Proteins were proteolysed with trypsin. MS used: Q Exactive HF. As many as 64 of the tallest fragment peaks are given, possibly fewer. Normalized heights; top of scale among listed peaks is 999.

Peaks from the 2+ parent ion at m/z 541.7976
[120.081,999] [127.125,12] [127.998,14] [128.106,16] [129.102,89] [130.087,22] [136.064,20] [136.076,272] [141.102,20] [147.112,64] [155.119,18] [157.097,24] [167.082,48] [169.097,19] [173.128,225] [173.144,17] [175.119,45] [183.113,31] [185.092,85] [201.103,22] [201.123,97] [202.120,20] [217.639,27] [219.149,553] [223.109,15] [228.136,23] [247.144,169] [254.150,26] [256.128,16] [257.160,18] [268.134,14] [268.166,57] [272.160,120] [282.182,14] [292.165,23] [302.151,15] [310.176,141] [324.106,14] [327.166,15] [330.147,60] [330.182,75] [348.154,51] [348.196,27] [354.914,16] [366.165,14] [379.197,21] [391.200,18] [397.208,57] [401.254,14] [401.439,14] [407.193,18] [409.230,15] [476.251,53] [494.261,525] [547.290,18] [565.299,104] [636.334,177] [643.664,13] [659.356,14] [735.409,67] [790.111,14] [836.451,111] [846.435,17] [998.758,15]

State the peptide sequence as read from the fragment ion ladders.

Precursor (2+) at m/z 541.7976: neutral mass 1081.581 Da.

Reading from the C-terminal end, the y series starts at water plus a proton (19.018):
y1 147.112: +128.094 = K
y2 310.176: +163.064 = Y
y3 397.208: +87.032 = S
y4 494.261: +97.053 = P
y5 565.299: +71.038 = A
y6 636.334: +71.035 = A
y7 735.409: +99.075 = V
y8 836.451: +101.042 = T
Delta mass, final y ion to intact peptide (MH+): 246.14 = a gap consistent with F + V

Take a proton (1.007) as the start and read the b series from the N-terminus:
b2 247.144: +246.137 = a gap consistent with F + V
b3 348.196: +101.052 = T

Sequence with mass gaps: <246.137>TVAAPSYK.

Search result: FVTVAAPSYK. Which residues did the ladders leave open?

The gap of 246.137 is FV, calculated 246.137.
Peptide mass: 1081.581 Da (calculated).

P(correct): 0.99
Annotation:
120.08  imm. F
129.10  y1-H2O
130.09  y1-NH3
136.08  imm. Y
141.10  internal AP-CO
147.11  y1
157.10  internal PS-CO
167.08  internal PS-H2O
169.10  internal AP
173.13  internal VT-CO
183.11  internal VT-H2O
185.09  internal PS
201.12  internal VT
219.15  a2
247.14  b2
254.15  internal TVA-H2O
256.13  internal APS
272.16  internal TVA
292.17  y2-H2O
310.18  y2
327.17  internal AAPS
330.15  internal PSY-H2O
330.18  b3-H2O
348.15  internal PSY
348.20  b3
379.20  y3-H2O
397.21  y3
476.25  y4-H2O
494.26  y4
547.29  y5-H2O
565.30  y5
636.33  y6
735.41  y7
836.45  y8